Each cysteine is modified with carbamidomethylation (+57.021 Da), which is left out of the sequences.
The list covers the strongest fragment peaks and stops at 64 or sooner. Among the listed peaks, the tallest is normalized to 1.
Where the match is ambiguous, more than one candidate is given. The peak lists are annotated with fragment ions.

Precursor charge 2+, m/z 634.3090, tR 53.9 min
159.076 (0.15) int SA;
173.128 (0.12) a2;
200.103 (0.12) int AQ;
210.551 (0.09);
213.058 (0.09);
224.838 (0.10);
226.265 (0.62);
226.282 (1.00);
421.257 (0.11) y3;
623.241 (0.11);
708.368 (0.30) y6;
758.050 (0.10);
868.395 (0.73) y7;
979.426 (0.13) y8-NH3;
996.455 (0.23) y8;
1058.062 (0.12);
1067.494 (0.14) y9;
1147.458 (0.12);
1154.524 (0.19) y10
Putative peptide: LSAQCSAEVFR
How sure: 99%
Molecular formula: C53H86N16O18S | Theoretical neutral mass: 1266.6027 Da | Share of listed intensity explained: 48% | Backbone bonds with an ion: 6 of 10 | Protein: Golgi apparatus protein 1 (CHLRE_01g005050v5, A8JFZ2) | Location: 159-169

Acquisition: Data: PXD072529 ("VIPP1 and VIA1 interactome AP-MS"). The study covers Synechocystis sp. PCC 6803 and Chlamydomonas reinhardtii. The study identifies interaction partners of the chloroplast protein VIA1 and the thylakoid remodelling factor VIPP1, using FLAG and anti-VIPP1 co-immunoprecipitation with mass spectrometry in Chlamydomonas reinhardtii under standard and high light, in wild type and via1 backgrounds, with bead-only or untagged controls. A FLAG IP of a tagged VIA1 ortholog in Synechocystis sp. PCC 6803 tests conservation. Conditions of this sample: extract: co-immunoprecipitation eluate, in-gel trypsin digest. The protease used was trypsin. Fragmentation mode: HCD.